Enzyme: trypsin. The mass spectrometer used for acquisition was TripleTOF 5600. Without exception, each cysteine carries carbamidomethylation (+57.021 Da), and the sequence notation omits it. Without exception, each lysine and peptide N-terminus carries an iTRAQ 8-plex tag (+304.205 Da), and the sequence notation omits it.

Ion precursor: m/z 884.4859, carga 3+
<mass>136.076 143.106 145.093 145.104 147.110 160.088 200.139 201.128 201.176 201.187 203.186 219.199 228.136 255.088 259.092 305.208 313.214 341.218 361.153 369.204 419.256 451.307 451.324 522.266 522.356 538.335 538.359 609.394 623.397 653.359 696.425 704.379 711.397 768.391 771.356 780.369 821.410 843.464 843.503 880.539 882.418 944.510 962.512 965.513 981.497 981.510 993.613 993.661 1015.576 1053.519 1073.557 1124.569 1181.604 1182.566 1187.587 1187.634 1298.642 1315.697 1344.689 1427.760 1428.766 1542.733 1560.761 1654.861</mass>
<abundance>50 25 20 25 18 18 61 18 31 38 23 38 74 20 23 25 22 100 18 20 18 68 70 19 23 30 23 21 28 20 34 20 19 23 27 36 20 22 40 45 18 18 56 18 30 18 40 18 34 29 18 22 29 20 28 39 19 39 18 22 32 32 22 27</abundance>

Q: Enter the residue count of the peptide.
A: 19 amino acid residues.

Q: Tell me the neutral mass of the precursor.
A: M = (m/z − 1.00728) × 3 = 2650.436 Da.

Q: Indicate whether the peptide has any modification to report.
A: No reportable modification.

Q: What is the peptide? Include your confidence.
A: NYADNVAEYNTVLGSLTAK
Probability: 99%

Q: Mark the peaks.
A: y1 451.324, y2 522.356, y3 623.397, y6 880.539, y7 993.613, b1 419.256, b3 653.359, b4 768.391, b5 882.418, b6 981.497, y8-NH3²⁺ 538.335, imm. Y 136.076